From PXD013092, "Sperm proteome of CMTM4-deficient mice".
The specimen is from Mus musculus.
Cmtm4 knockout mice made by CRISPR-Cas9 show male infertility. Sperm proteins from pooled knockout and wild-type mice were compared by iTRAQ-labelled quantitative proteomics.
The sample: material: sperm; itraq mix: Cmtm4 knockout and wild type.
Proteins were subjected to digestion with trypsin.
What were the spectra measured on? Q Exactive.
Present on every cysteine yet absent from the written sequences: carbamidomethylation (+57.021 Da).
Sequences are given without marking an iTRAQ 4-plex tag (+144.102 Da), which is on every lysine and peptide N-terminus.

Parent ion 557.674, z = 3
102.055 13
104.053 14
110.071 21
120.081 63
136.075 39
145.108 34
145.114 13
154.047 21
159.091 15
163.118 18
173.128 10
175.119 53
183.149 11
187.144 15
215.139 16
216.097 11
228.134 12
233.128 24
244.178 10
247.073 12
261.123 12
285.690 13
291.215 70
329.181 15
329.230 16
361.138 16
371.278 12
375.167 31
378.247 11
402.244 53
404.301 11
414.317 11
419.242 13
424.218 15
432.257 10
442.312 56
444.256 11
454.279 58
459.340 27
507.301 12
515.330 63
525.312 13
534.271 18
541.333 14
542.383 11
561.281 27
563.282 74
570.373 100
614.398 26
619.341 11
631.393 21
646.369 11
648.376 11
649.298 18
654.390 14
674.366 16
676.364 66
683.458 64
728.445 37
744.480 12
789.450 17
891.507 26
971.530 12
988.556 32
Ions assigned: 175.119 -> y1, 402.244 -> y4, 515.330 -> y5, 614.398 -> y6, 728.445 -> y7, 891.507 -> y8, 988.556 -> y9, 329.230 -> b2, 442.312 -> b3, 570.373 -> b4, 683.458 -> b5, 971.530 -> y9-NH3, 414.317 -> a3, 228.134 -> int. GLG, 375.167 -> int. PYN, 136.075 -> Imm-Y, 145.108 -> intact tag
Likeliest peptide: LALQLPYNVLGLGR (confidence 0.99)
Mods: only the fixed ones; Elemental formula: C75[13C]3H131N20[15N]O19; Share of listed intensity explained: 41%; Bonds covered: 10 of 13; From protein: T-cell immunomodulatory protein (Itfg1, Q99KW9); Specificity: one end was not made by the enzyme